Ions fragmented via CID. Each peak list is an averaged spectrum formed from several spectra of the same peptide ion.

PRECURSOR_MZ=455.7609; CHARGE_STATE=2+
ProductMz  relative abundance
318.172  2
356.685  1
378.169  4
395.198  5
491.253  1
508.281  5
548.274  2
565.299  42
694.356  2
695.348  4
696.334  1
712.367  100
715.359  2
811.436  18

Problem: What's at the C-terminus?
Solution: It is arginine (R).

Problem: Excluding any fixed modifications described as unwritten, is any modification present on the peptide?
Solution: Nope.

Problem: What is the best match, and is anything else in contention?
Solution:
* VVFGLYGR, 0.99

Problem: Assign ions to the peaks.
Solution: 318.172 int FGL, 356.685 y6++, 378.169 y3-NH3, 395.198 y3, 491.253 y4-NH3, 508.281 y4, 548.274 y5-NH3, 565.299 y5, 695.348 y6-NH3, 712.367 y6, 811.436 y7

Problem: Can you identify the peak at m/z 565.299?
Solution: The peak at m/z 565.299 is the ion y5, which here means the last 5 residues (GLYGR), charge 1+.

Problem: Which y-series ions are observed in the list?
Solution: y3, y4, y5, y6 and y7.